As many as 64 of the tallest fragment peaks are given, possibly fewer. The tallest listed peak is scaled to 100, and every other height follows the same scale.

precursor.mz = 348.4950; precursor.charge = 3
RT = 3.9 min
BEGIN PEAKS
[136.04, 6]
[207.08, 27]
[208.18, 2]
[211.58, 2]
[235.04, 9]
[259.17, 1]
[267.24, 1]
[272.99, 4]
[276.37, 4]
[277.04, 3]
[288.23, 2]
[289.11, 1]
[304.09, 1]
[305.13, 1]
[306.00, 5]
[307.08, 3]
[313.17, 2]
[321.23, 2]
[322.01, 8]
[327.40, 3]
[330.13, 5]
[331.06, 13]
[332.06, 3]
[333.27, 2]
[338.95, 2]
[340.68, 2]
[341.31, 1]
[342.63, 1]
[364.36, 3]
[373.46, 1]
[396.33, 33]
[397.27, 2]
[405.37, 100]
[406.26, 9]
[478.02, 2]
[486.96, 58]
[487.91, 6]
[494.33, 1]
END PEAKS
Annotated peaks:
y4(2+): 276.37
y6(2+) +EE: 405.37
y7(2+) +Y: 486.96
b2 +AY: 235.04
y6-18(2+): 396.33
a2: 207.08
Imm-Y: 136.04
Sequence: AYEEEM(ox)KK
Probability: 0.95
Competing matches: none found
Molecular formula: C44H70N10O17S
Calculated monoisotopic mass: 1042.4641 Da

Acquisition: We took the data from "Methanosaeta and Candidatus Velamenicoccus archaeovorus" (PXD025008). Sample details: run type: fraction series; organism: Methanosaeta and Candidatus Velamenicoccus archaeovorus (enrichment culture); material: cells; medium: methanogenic medium with limonene as carbon source; fraction: gel slice 10. Cleavage enzyme: trypsin. The spectra come from LTQ Orbitrap Velos, and fragmentation was by CID. MS2 resolution: low (0.5 m/z tolerance).